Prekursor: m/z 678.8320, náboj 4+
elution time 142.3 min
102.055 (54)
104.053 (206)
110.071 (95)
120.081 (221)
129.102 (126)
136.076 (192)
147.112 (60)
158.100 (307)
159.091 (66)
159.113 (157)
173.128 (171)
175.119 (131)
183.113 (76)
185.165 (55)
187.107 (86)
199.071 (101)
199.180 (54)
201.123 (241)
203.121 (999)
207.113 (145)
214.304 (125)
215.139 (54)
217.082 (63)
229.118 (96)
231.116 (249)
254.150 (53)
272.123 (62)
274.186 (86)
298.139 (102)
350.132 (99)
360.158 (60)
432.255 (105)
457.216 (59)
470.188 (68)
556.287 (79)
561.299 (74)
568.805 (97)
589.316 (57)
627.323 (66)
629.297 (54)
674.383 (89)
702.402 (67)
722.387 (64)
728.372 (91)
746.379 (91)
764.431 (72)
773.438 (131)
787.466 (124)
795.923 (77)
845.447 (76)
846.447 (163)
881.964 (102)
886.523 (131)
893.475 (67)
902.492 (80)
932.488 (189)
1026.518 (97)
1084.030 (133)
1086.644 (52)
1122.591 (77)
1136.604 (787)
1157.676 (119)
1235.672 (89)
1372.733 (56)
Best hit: MVESVDGMTATFAHVPHDILEGISR
Certainty: very likely
Could also be: MVESVDGMTATFAHIPHDVLEGISR (long shot)
Another sequence also explains some of the peaks.
Modifications: none
Mass error: -2.1 ppm
Intensity explained: 66%
Bond coverage: 18 of 24
Precursor neutral mass: 2711.299 Da
Order taken from the database: M1-V2, S4-V5, G7-M8, P16-H17, G22-S24
Annotation, assuming the first:
imm(E): 102.055
imm(M): 104.053
imm(H): 110.071
imm(F): 120.081
int. SV-CO: 159.113
int. IS-CO: 173.128
y1+: 175.119
int. IS-H2O: 183.113
int. SV: 187.107
int. ES-H2O: 199.071
int. IS: 201.123
a2+: 203.121
int. ES: 217.082
int. VE: 229.118
b2+: 231.116
int. VDG: 272.123
b3+: 360.158
y4+: 432.255
int. TFAH: 457.216
y5+: 561.299
y10++: 568.805
y6+: 674.383
y13++: 722.387
y7+: 787.466
y14++: 795.923
y15++: 846.447
y16++: 881.964
y8+: 902.492
y17++: 932.488
y19++: 1026.518
y20++: 1084.030
y10+: 1136.604
y11+: 1235.672
y12+: 1372.733

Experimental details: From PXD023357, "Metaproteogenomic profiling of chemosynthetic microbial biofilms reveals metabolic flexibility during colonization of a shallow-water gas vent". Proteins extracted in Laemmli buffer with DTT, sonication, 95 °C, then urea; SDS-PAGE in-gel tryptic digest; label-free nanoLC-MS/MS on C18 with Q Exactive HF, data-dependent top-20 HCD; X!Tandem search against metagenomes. The protein sample was treated with trypsin for digestion.